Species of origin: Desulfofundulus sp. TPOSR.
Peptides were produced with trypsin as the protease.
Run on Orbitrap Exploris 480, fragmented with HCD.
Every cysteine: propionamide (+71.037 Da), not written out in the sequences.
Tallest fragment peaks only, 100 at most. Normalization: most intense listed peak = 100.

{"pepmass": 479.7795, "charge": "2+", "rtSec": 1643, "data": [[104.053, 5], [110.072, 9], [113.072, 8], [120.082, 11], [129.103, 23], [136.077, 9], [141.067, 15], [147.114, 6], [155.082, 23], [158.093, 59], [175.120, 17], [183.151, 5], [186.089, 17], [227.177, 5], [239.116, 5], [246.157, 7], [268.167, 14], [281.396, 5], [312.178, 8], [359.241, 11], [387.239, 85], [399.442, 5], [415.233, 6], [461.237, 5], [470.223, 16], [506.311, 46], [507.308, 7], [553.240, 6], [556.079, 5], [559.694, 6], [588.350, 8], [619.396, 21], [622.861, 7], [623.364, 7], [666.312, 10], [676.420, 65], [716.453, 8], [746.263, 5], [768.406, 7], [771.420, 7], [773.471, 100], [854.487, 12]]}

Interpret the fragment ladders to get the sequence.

Precursor at m/z 479.7795 and 2+, hence neutral mass 957.544 Da.

Series: y; read from: C-terminus; start: water plus a proton (19.018):
y1 175.120: +156.102 = R
y2 246.157: +71.037 = A
y3 359.241: +113.084 = L/I
y4 506.311: +147.070 = F
y5 619.396: +113.085 = L/I
y6 676.420: +57.024 = G
y7 773.471: +97.051 = P
Interval from the last y ion to the full peptide (MH+): 185.08 = a gap, perhaps A + N, or G + Q

Combined: <185.08>PGLFLAR. These steps give only the mass of each gap. L stands for leucine or isoleucine, which have the same mass.

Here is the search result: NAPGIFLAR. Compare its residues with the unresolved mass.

185.08: NA, 185.080 by calculation
The peptide's calculated mass is 957.540 Da.

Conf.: 99%
Identified fragments:
120.08: imm(F)
155.08: int. PG
158.09: a2
175.12: y1
186.09: b2
246.16: y2
268.17: int. PGI
359.24: y3
387.24: y7(2+)
415.23: int. PGIF
506.31: y4
619.40: y5
676.42: y6
773.47: y7